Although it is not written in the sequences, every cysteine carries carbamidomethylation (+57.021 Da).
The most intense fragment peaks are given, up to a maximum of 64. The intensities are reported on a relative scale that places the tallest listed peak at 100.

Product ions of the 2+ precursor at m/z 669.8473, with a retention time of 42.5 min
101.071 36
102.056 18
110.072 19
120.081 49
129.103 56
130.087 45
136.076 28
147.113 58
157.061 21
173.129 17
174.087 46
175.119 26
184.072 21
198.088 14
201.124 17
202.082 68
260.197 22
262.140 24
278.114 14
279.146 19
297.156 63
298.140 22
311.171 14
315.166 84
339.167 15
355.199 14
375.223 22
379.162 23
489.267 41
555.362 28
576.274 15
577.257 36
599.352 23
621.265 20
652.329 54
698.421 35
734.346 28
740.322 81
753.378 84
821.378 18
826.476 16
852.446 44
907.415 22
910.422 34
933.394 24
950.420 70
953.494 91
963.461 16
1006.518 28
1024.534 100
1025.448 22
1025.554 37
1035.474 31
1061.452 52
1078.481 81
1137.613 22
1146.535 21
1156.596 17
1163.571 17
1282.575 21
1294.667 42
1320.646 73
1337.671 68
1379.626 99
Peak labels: {"147.11": "y1 +K", "262.14": "y2 +D", "375.22": "y3 +I", "489.27": "y4 +N", "652.33": "y5 +Y", "753.38": "y6 +T", "852.45": "y7 +V", "953.49": "y8 +T", "1024.53": "y9 +A", "1137.61": "y10 +I", "202.08": "b2 +NS", "315.17": "b3 +I", "129.10": "y1-H2O", "130.09": "y1-NH3", "1006.52": "y9-H2O", "184.07": "b2-H2O", "297.16": "b3-H2O", "298.14": "b3-NH3", "174.09": "a2", "379.16": "internal TYN", "136.08": "Imm-Y"}
Candidate sequences: {"NSIATVTYNIDK": "confident, 99%"}
Mods: none
Elemental formula: C58H95N15O21
Monoisotopic mass: 1337.6827 Da
Source protein: HAMP domain protein (FUT82_10815, A0A0B7GWJ1)
Location: 367-378

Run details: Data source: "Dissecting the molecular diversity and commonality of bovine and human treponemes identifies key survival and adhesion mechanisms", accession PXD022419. Enzyme used for proteolysis: trypsin. The data come from Q Exactive.